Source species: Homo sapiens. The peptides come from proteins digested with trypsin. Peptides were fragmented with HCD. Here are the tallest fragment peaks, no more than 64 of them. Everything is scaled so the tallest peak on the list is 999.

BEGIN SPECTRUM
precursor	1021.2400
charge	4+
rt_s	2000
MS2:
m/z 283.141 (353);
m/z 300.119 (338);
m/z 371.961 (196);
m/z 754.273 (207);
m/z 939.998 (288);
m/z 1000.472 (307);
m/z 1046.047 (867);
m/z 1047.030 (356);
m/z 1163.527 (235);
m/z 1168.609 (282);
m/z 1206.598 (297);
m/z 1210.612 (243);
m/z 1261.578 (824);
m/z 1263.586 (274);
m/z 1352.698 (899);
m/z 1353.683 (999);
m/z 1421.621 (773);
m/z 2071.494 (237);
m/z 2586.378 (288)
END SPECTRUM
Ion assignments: 1168.609 [y10]; 1352.698 [y12 +PS]; 939.998 [y17²⁺]; 1046.047 [y19²⁺ +PD]; 1261.578 [b11]; 1421.621 [b12 +C(+57.02)]; 283.141 [internal PAN]; 300.119 [internal PDS]
Assignment: AFQYVETHGEVC(+57.02)PANWTPDSPTIKPSPAASKEYFQK picked at isotope +1, probability 0.40; else AFQYVETHGEVC(+57.02)PAN(+0.98)WTPDSPTIKPSPAASKEYFQK, probability 0.20
The extra dalton could be deamidation or an isotope peak.